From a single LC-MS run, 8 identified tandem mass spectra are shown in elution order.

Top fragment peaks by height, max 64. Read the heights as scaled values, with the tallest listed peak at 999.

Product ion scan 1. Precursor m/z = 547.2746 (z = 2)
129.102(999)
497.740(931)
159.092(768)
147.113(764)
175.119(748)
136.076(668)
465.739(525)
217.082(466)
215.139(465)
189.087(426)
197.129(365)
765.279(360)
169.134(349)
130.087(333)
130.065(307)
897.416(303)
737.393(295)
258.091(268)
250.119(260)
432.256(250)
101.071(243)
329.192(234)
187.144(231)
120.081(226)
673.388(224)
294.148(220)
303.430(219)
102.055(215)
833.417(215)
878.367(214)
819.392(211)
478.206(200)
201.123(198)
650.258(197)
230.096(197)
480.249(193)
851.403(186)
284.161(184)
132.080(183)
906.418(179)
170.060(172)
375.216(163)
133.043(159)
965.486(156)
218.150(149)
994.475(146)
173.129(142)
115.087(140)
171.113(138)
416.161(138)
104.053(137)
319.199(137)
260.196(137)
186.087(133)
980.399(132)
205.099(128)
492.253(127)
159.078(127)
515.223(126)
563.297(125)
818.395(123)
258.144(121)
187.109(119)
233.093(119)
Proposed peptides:
1) VPC[+57.0215]SAVSVM[+15.9949]K, confident, 99%
Assignments: 147.113 (y1); 294.148 (y2); 480.249 (y4); 737.393 (y7); 897.416 (y8); 994.475 (y9); 497.740 (y9 2+); 197.129 (b2); 515.223 (b5); 129.102 (y1-H2O); 130.087 (y1-NH3); 673.388 (y7-CH4SO); 833.417 (y8-CH4SO); 465.739 (y9-CH4SO 2+); 169.134 (a2); 258.144 (internal SAV); 416.161 (internal PC[+57.0215]SA); 104.053 (imm(M)); 133.043 (imm(C(cam)))

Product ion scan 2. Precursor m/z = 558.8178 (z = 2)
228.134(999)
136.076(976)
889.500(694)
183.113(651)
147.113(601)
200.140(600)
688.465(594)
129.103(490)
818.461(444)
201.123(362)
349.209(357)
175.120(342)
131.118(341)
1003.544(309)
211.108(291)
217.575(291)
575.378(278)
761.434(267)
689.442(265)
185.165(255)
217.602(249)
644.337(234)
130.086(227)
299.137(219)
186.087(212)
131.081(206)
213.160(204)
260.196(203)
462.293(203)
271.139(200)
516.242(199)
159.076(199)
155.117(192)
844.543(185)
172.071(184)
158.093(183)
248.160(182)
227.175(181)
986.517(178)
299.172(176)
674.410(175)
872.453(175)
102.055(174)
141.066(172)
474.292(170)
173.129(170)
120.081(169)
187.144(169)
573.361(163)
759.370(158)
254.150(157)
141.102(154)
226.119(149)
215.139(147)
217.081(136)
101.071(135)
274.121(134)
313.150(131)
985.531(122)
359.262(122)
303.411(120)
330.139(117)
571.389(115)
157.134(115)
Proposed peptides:
1) INAGSTVDVLK, confident, 99%
Assignments: 147.113 (y1); 260.196 (y2); 359.262 (y3); 474.292 (y4); 573.361 (y5); 674.410 (y6); 761.434 (y7); 818.461 (y8); 889.500 (y9); 1003.544 (y10); 228.134 (b2); 299.172 (b3); 129.103 (y1-H2O); 130.086 (y1-NH3); 985.531 (y10-H2O); 986.517 (y10-NH3); 211.108 (b2-NH3); 200.140 (a2); 330.139 (internal NAGS)

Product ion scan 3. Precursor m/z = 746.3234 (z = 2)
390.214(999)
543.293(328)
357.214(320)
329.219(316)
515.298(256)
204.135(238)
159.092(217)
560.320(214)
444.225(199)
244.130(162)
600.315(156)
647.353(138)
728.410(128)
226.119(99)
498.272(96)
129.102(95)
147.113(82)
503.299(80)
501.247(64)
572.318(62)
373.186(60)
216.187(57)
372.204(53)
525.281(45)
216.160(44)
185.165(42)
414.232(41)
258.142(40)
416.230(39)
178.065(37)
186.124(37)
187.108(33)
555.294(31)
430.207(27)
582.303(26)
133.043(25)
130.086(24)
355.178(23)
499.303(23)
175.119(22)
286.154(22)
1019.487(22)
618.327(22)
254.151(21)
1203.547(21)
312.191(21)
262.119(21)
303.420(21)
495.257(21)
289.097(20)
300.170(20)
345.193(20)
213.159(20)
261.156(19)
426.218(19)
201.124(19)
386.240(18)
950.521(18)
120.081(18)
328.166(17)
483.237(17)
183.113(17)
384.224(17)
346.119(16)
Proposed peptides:
1) C[+57.0215]QGFC[+57.0215]ASSVSFNK, fairly confident, 90%
Assignments: 147.113 (y1); 261.156 (y2); 495.257 (y4); 1203.547 (y11); 289.097 (b2); 346.119 (b3); 129.102 (y1-H2O); 130.086 (y1-NH3); 244.130 (y2-NH3); 390.214 (y3-H2O); 133.043 (a1); 120.081 (imm(F))

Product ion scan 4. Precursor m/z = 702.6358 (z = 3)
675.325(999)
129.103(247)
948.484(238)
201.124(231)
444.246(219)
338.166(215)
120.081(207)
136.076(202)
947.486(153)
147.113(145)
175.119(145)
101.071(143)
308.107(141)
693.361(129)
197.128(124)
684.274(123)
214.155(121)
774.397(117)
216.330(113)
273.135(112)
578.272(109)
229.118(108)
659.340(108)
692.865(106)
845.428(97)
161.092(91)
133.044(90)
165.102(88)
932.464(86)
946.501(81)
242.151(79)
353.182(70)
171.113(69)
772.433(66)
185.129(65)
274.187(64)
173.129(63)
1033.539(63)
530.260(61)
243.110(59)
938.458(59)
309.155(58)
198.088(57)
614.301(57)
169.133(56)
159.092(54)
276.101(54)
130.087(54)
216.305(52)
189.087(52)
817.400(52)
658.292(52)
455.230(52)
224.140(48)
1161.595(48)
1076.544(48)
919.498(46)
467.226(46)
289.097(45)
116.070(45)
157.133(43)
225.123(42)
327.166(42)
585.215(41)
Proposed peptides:
1) FC[+57.0215]YNVSDC[+57.0215]QSAVPGTMNR, confident, 99%
Assignments: 175.119 (y1); 578.272 (y5); 675.325 (y6); 338.166 (y6 2+); 774.397 (y7); 845.428 (y8); 932.464 (y9); 308.107 (b2); 585.215 (b4); 658.292 (y6-NH3); 101.071 (imm(Q)); 120.081 (imm(F)); 133.044 (imm(C(cam))); 136.076 (imm(Y))

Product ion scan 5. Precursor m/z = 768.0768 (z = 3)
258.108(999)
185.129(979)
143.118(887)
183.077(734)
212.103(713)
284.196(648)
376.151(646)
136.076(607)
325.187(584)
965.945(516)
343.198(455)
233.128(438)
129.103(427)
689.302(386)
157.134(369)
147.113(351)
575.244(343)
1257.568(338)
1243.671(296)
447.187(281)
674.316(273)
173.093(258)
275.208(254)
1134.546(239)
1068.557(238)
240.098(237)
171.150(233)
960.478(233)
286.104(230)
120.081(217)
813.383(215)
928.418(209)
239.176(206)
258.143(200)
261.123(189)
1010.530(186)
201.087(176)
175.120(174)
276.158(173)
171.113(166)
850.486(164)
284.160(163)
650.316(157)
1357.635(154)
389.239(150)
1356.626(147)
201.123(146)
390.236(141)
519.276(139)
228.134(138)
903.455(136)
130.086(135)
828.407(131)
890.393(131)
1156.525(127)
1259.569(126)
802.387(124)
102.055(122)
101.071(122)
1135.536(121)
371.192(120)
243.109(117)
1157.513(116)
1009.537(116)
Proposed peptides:
1) LAVVNGAM[+15.9949]VSTPHYSSGLLIEK, fairly confident, 90%
Assignments: 147.113 (y1); 276.158 (y2); 389.239 (y3); 1009.537 (y9); 1243.671 (y11); 903.455 (y17 2+); 960.478 (y18 2+); 185.129 (b2); 284.196 (b3); 129.103 (y1-H2O); 130.086 (y1-NH3); 258.143 (y2-H2O); 157.134 (a2); 243.109 (internal NGA); 102.055 (imm(E)); 136.076 (imm(Y))
Probable second peptide in the scan: EAGIPYDAQVTDIDYMEDKK, 3+, precursor 767.69. Ions: 201.087 (b2); 258.108 (b3); 275.208 (y2); 371.192 (b4); 390.236 (y3); 519.276 (y4); 650.316 (y5); 813.383 (y6); 1156.525 (y9); 1257.568 (y10); 1356.626 (y11)

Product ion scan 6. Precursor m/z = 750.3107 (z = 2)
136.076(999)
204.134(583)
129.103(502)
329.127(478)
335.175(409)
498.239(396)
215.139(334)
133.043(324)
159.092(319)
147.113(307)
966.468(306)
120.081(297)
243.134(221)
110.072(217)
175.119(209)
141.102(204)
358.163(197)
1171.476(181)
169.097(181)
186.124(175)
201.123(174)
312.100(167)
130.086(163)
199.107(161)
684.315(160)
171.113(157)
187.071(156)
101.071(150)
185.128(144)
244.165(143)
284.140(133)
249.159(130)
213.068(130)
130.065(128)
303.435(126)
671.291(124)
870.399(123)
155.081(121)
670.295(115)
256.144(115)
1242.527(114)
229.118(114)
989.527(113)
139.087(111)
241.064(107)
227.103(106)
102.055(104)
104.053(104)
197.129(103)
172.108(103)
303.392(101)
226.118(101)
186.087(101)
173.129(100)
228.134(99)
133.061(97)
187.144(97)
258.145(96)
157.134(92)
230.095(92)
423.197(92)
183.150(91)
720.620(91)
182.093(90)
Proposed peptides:
1) C[+57.0215]PAGEDWWYMGK, confident, 99%
Assignments: 147.113 (y1); 204.134 (y2); 335.175 (y3); 498.239 (y4); 684.315 (y5); 870.399 (y6); 1242.527 (y10); 670.295 (y11 2+); 329.127 (b3); 129.103 (y1-H2O); 130.086 (y1-NH3); 186.124 (y2-H2O); 133.043 (a1); 230.095 (a2); 141.102 (internal PA-CO); 169.097 (internal PA); 187.071 (internal GE); 226.118 (internal PAG); 102.055 (imm(E)); 104.053 (imm(M)); 136.076 (imm(Y)); 159.092 (imm(W))

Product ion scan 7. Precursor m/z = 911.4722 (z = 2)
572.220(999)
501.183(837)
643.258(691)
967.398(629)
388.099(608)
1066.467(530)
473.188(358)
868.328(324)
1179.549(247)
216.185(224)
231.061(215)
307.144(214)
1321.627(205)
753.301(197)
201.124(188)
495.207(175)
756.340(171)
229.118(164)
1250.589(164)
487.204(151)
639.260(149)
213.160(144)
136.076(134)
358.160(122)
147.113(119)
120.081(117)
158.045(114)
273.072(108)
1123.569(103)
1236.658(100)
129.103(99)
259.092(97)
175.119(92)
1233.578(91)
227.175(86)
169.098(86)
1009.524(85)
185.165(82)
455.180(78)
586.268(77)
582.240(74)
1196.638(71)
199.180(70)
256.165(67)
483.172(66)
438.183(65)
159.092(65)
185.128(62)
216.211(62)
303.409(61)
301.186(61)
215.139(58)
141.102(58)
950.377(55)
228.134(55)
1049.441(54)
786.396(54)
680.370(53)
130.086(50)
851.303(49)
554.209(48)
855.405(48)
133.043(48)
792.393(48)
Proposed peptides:
1) DLEEVLNSELSGNFKK, fairly confident, 90%
Assignments: 147.113 (y1); 680.370 (y6); 1009.524 (y9); 1123.569 (y10); 1236.658 (y11); 229.118 (b2); 358.160 (b3); 487.204 (b4); 586.268 (b5); 129.103 (y1-H2O); 130.086 (y1-NH3); 201.124 (a2); 120.081 (imm(F))

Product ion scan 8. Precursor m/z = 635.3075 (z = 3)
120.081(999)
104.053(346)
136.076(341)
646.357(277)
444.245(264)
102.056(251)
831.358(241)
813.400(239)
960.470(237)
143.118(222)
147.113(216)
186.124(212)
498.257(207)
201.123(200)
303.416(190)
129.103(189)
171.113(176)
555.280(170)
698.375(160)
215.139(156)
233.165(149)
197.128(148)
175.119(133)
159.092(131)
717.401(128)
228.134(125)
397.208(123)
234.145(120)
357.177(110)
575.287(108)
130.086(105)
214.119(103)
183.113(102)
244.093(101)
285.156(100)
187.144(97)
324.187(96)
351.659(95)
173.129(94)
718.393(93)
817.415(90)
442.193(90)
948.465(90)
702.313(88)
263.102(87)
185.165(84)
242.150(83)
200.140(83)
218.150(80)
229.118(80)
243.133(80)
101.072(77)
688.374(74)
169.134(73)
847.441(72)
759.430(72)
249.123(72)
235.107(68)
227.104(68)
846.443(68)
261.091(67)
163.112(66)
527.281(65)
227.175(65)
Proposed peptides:
1) TPDQIM[+15.9949]ELFDSITYSK, confident, 99%
Assignments: 147.113 (y1); 234.145 (y2); 397.208 (y3); 498.257 (y4); 698.375 (y6); 813.400 (y7); 960.470 (y8); 442.193 (b4); 555.280 (b5); 702.313 (b6); 831.358 (b7); 129.103 (y1-H2O); 130.086 (y1-NH3); 171.113 (a2); 527.281 (a5); 173.129 (internal SI-CO); 183.113 (internal SI-H2O); 187.144 (internal IT-CO); 197.128 (internal IT-H2O); 201.123 (internal SI); 215.139 (internal IT); 235.107 (internal FD-CO); 242.150 (internal QI); 243.133 (internal EL); 244.093 (internal DQ); 263.102 (internal FD); 357.177 (internal DQI); 101.072 (imm(Q)); 102.056 (imm(E)); 104.053 (imm(M)); 120.081 (imm(F)); 136.076 (imm(Y))

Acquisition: Species listed for the study: Homo sapiens and Mus musculus. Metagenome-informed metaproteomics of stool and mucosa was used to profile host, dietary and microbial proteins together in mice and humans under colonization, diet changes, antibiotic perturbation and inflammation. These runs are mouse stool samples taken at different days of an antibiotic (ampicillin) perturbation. Peptides were produced with trypsin as the protease. Fragmentation type: HCD.